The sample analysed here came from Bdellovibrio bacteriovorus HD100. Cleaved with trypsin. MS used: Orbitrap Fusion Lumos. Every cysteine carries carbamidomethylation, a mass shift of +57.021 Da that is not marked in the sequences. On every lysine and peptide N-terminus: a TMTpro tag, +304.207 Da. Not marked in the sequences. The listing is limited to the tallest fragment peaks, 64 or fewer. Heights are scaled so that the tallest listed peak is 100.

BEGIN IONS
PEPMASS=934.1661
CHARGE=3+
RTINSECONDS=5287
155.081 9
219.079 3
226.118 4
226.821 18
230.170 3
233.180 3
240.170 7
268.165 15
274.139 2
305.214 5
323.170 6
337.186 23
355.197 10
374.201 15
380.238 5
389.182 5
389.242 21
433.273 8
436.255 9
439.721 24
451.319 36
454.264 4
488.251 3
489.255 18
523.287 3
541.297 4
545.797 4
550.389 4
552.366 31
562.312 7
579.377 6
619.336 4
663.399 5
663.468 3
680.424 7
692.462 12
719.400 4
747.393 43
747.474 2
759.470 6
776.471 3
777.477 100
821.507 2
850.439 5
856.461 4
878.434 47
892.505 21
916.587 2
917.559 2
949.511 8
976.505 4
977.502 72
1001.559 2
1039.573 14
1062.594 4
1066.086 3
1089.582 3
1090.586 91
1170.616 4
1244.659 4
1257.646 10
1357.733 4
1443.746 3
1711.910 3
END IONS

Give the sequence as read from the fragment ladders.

Precursor m/z 934.1661 at 3+ works out to 2799.476 Da neutral mass.

y series, read from the C-terminus, starting from water plus a proton (19.018):
y1 451.319: +432.301 = K(+304.21)
y2 552.366: +101.047 = T
y3 680.424: +128.058 = Q
y4 777.477: +97.053 = P
y5 892.505: +115.028 = D
y6 1039.573: +147.068 = F
y7 1170.616: +131.043 = M
y8 1257.646: +87.030 = S
y10 1443.746: +186.100 = a gap that may be S + V (this step gives no order)
Delta mass, final y ion to intact peptide (MH+): 1356.74 = residues not identified by this step

We read the b series from the N-terminus, starting from a proton (1.007):
b1 433.273: +432.266 = Q with the terminal +304.21
b2 562.312: +129.039 = E
b3 619.336: +57.024 = G
b4 747.393: +128.057 = Q
b5 878.434: +131.041 = M
b6 977.502: +99.068 = V
b7 1090.586: +113.084 = L/I
b9 1244.659: +154.073 = a gap that may be G + P (this step gives no order)
b10 1357.733: +113.074 = L/I

That gives QEGQMVL<154.073>L<186.100>SMFDPQTK; these steps do not settle the rest. Any L could be I.

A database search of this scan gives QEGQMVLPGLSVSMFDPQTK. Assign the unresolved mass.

- PG: calculated 154.074, observed 154.073
- SV: calculated 186.100, observed 186.100
Peptide mass: 2799.480 Da (calculated).

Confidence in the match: 0.99
Interpreted peaks:
* 451.32 = y1
* 552.37 = y2
* 680.42 = y3
* 777.48 = y4
* 389.24 = y4++
* 892.51 = y5
* 1039.57 = y6
* 1170.62 = y7
* 1257.65 = y8
* 1443.75 = y10
* 433.27 = b1
* 562.31 = b2
* 619.34 = b3
* 747.39 = b4
* 878.43 = b5
* 977.50 = b6
* 1090.59 = b7
* 1244.66 = b9
* 1357.73 = b10
* 663.40 = y3-NH3
* 759.47 = y4-H2O
* 380.24 = y4-H2O++
* 719.40 = a4
* 850.44 = a5
* 949.51 = a6
* 1062.59 = a7
* 155.08 = internal-PG
* 219.08 = internal-SM
* 226.12 = internal-PQ
* 268.17 = internal-LPG
* 274.14 = internal-SVS
* 355.20 = internal-PGLS
* 454.26 = internal-PGLSV
* 541.30 = internal-PGLSVS
* 305.21 = cleaved tag